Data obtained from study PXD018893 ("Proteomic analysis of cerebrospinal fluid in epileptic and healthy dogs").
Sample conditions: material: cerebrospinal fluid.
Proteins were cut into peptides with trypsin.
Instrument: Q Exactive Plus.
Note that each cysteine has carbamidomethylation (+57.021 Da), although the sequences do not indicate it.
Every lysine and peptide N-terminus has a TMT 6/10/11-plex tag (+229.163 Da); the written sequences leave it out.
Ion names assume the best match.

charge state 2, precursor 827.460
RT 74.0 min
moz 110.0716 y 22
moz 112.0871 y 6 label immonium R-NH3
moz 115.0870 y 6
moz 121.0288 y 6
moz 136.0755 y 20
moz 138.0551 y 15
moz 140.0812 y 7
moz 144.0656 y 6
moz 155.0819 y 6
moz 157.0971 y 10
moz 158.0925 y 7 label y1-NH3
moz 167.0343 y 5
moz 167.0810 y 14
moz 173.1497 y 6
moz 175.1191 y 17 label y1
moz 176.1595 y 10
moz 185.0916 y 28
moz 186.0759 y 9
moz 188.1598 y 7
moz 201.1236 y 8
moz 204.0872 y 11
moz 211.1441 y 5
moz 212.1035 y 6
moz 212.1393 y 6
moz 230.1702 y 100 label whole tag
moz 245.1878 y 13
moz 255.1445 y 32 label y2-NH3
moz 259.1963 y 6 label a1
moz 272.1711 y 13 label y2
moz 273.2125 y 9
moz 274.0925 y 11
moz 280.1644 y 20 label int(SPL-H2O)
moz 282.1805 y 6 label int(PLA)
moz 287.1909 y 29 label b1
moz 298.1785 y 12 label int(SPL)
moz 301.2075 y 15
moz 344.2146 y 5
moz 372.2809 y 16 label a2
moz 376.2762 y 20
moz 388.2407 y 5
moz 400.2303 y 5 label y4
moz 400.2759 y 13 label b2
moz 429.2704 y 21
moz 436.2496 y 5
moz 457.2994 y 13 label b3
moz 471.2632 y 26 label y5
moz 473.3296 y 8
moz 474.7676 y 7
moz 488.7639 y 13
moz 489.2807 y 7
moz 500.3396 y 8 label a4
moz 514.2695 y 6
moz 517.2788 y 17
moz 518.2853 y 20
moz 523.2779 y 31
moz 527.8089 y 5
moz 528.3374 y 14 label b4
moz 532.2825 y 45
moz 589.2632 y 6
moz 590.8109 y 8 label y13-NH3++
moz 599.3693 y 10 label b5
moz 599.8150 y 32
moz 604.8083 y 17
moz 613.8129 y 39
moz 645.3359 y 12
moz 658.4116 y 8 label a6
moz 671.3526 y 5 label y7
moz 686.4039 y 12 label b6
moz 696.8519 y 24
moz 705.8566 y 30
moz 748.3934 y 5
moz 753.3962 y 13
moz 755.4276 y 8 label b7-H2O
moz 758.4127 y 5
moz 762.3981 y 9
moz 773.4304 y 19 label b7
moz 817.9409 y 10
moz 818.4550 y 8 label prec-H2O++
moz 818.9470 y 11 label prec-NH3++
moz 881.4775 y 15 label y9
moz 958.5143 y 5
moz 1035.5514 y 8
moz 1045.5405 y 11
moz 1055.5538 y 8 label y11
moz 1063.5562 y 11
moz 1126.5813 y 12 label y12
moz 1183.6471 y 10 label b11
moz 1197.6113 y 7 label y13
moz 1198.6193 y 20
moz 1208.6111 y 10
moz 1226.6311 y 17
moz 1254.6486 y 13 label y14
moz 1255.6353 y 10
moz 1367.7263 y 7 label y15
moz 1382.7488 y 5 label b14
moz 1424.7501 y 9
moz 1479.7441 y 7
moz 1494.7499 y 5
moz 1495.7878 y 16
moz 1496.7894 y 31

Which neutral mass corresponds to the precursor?
Mass (neutral) 1652.905 Da, computed as (m/z − 1.00728) × 2.

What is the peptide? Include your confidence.
GLGAASSPLAEAGAPR
Confidence: 0.99
Other contenders: none found